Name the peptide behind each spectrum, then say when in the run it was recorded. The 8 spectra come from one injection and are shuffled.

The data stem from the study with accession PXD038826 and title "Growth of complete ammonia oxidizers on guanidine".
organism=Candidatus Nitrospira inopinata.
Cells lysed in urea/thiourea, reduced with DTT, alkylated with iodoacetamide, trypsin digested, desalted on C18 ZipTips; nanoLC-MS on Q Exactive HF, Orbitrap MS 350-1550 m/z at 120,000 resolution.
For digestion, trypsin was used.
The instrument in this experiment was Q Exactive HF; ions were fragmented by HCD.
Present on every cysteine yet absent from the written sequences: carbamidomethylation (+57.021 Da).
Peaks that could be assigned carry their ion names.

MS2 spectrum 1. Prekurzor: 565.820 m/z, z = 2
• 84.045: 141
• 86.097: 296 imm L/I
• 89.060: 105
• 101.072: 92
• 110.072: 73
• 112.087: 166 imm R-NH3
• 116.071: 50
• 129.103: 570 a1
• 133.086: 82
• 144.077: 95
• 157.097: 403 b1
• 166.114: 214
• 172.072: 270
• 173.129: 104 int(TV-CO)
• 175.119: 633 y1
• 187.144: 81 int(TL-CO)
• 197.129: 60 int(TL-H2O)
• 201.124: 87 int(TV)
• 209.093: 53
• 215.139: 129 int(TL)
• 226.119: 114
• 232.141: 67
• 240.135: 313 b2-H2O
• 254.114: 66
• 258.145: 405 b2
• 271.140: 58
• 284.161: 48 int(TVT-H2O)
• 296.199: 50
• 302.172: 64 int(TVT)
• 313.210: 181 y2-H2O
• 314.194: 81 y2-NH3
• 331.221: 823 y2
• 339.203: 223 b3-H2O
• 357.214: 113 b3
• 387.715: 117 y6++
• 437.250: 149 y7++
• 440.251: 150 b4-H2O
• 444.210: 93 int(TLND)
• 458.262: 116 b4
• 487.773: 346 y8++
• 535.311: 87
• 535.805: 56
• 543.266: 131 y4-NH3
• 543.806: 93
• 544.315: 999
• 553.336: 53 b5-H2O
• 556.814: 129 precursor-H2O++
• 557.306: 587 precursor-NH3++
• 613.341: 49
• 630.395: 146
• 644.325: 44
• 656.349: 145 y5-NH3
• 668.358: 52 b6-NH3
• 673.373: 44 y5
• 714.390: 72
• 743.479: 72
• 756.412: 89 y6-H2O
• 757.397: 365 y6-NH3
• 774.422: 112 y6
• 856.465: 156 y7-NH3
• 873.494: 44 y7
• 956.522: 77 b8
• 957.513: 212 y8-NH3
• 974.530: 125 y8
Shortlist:
1. (+43.01)-ITVTLNDRR: 90%
Retention time: 87.2 min

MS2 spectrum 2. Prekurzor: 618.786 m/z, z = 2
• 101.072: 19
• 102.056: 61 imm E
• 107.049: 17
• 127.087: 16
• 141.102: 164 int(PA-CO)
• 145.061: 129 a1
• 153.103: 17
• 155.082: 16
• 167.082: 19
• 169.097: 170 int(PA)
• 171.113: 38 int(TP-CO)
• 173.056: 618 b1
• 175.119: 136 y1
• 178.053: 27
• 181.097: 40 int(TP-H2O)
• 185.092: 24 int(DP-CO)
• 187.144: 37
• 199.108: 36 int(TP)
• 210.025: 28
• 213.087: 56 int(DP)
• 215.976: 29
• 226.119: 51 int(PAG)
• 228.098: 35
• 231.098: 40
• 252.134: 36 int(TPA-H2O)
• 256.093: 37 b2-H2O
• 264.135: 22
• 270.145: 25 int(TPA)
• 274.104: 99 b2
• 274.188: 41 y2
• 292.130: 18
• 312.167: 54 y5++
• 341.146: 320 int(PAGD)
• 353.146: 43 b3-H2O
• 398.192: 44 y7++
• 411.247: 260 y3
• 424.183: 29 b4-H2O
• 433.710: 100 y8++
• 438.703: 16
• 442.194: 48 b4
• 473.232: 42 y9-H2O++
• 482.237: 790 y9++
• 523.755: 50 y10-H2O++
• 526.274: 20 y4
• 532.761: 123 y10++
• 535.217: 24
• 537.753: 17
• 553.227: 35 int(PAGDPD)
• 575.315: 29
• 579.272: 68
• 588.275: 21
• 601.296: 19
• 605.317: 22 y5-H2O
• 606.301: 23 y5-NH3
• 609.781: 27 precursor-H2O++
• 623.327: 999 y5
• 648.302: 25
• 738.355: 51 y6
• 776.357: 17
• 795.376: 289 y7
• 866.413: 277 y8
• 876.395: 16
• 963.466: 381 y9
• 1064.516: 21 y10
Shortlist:
1. (+43.01)-ETPAGDPDHVR: 90%
Retention time: 14.7 min

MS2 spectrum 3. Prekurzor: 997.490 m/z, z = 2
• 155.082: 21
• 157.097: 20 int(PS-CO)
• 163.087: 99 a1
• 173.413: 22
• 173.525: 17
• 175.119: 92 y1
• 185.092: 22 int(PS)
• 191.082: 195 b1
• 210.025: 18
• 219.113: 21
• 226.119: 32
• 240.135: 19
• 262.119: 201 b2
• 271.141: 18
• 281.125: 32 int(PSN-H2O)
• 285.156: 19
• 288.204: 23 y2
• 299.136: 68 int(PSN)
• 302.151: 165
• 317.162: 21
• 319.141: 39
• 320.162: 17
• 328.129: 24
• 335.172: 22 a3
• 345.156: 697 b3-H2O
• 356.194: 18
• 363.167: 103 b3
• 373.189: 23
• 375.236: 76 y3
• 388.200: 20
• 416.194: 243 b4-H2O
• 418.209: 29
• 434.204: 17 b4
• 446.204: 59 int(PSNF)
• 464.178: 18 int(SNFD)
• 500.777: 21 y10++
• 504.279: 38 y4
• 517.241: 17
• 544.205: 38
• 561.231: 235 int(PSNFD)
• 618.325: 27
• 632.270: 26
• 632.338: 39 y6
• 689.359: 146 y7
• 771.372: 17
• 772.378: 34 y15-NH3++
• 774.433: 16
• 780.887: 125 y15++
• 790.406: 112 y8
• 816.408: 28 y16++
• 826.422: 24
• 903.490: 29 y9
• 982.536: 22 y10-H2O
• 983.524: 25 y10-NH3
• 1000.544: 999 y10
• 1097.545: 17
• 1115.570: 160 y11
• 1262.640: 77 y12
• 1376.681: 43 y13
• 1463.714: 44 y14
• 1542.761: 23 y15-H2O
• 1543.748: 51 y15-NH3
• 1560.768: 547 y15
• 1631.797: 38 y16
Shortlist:
1. (+43.01)-FATAPSNFDPLTGGAESIR: 85%
Retention time: 81.0 min

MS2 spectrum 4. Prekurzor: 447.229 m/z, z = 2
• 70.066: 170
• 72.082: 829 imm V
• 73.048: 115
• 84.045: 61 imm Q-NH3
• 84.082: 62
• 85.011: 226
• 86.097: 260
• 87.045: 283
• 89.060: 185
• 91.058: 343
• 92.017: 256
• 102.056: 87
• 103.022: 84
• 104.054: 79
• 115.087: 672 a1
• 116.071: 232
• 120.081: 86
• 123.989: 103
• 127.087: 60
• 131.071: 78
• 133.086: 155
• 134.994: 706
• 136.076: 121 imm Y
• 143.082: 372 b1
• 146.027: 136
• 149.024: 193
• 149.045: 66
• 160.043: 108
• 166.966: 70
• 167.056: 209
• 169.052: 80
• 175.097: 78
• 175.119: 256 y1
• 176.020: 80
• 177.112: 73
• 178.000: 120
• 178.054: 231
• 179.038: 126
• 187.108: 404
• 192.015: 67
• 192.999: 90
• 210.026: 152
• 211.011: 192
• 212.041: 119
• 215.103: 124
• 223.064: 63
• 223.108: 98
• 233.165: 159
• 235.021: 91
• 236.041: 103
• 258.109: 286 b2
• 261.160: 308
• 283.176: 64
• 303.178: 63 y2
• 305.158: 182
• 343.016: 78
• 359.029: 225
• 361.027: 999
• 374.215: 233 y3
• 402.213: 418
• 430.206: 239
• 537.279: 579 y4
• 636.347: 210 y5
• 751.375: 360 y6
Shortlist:
1. (+43.01)-VDVYAQR: 85%
Retention time: 29.1 min

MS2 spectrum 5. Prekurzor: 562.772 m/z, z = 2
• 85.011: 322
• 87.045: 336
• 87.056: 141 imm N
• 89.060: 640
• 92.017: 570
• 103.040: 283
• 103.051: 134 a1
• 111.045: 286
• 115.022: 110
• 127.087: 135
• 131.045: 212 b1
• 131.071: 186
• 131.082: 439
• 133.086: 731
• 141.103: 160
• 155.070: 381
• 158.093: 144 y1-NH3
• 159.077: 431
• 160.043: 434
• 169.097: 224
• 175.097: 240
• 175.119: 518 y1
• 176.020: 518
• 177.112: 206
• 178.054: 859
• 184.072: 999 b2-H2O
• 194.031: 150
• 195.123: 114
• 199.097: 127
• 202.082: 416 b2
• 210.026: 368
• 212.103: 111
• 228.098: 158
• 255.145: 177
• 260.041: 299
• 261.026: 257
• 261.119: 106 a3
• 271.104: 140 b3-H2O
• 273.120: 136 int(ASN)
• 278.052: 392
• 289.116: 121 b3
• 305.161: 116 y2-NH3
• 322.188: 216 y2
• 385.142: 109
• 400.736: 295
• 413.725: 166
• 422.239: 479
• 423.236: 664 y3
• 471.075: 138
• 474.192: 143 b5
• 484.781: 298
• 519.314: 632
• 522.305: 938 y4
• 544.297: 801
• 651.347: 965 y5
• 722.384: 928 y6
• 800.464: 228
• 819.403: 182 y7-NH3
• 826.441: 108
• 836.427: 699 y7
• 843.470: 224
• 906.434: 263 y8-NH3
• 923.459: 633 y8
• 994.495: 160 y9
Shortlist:
1. (+43.01)-SASNAEVTFR: 90%
Retention time: 30.1 min

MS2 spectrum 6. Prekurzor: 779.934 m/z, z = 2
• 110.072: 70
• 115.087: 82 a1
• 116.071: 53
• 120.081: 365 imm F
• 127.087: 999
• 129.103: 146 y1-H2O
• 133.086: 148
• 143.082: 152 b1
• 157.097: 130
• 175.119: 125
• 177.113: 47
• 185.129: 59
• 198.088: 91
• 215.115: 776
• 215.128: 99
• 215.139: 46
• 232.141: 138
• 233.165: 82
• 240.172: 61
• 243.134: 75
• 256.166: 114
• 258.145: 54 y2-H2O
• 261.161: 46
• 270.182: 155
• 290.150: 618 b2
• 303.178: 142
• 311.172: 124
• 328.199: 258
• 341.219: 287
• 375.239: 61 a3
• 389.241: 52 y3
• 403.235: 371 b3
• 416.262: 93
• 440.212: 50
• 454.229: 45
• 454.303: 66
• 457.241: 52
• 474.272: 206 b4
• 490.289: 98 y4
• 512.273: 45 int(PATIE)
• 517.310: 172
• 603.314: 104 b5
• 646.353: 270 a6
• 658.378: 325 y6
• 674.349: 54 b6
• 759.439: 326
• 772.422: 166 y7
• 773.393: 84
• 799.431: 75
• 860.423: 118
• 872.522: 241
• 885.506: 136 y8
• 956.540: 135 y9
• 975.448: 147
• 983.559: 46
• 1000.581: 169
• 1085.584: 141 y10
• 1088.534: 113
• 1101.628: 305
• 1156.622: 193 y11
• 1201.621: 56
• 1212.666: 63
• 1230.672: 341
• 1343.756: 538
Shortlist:
1. (+43.01)-VFIAEALNPATIEK: 90%
Retention time: 93.4 min

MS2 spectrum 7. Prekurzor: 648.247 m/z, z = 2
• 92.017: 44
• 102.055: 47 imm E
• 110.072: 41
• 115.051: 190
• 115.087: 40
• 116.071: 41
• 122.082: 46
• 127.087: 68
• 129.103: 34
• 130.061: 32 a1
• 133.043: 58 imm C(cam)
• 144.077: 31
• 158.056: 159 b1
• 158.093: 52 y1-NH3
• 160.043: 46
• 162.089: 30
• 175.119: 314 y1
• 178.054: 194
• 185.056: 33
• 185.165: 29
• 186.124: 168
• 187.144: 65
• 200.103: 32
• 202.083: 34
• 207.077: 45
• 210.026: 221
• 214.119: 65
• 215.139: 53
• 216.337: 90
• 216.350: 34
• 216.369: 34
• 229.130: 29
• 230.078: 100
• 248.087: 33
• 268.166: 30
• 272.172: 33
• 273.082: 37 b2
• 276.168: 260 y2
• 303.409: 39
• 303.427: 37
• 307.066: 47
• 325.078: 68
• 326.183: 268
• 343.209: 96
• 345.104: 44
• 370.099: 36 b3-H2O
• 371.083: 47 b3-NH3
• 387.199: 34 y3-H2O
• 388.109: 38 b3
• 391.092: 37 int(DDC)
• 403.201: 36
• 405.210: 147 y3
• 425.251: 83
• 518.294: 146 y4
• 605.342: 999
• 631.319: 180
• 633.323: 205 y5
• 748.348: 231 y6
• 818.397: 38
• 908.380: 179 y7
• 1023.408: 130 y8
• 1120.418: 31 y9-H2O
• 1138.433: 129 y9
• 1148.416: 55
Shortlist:
1. (+43.01)-NDDCDDLETR: 85%
Retention time: 20.7 min

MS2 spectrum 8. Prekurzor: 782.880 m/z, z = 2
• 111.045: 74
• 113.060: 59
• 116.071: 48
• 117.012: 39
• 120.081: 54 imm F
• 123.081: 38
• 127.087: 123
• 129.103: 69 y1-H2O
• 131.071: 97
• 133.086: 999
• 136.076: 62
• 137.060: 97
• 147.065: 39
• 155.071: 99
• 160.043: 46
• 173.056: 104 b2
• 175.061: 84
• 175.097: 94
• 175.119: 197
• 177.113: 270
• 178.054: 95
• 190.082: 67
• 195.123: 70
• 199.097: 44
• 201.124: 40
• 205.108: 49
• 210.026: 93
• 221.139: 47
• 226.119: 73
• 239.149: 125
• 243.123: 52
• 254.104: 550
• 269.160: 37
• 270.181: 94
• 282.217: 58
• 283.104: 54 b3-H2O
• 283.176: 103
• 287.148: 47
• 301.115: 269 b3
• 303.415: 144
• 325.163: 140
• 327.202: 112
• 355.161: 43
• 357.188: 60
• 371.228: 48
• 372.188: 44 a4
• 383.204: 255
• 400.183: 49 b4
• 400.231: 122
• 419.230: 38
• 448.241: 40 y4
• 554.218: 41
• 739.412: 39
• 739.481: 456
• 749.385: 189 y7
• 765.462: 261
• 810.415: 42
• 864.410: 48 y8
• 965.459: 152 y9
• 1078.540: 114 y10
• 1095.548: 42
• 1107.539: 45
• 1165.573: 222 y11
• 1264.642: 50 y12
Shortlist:
1. N(+0.98)GQVSITDGPFAETK: 98%
Retention time: 64.1 min